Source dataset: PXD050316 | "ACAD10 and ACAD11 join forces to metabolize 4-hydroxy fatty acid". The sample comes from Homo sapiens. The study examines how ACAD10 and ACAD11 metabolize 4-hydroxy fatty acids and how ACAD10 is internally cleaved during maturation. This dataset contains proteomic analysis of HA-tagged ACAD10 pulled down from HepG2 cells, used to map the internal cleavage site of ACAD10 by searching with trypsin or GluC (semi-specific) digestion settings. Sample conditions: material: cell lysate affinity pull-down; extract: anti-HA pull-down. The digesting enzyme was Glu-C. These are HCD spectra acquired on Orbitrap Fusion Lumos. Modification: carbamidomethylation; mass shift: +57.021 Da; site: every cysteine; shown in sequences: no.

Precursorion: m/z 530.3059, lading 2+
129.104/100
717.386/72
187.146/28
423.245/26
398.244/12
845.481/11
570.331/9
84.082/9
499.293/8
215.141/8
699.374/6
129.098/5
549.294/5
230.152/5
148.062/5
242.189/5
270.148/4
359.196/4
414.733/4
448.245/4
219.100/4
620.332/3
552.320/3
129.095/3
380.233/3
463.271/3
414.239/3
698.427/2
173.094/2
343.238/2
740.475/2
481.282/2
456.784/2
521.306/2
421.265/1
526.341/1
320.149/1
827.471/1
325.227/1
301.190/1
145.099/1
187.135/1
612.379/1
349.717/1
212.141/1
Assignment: TLKPATKTAE
Certainty: 0.99
Modifications: none
Precursor error: +0.1 ppm
Precursor neutral mass: 1058.597 Da
Ions assigned: 148.062 [y1]; 219.100 [y2]; 320.149 [y3]; 448.245 [y4]; 549.294 [y5]; 620.332 [y6]; 717.386 [y7]; 359.196 [y7++]; 845.481 [y8]; 423.245 [y8++]; 215.141 [b2]; 343.238 [b3]; 612.379 [b6]; 740.475 [b7]; 421.265 [b8++]; 456.784 [b9++]; 699.374 [y7-H2O]; 827.471 [y8-H2O]; 414.239 [y8-H2O++]; 414.733 [y8-NH3++]; 325.227 [b3-H2O]; 187.146 [a2]; 521.306 [p-H2O++]; 145.099 [int AT-CO]; 173.094 [int AT]; 212.141 [int TK-H2O]; 230.152 [int TK]; 242.189 [int LK]; 270.148 [int PAT]; 301.190 [int ATK]; 398.244 [int KPAT]; 499.293 [int PATKT]; 570.331 [int PATKTA]; 84.082 [K-NH3 immonium]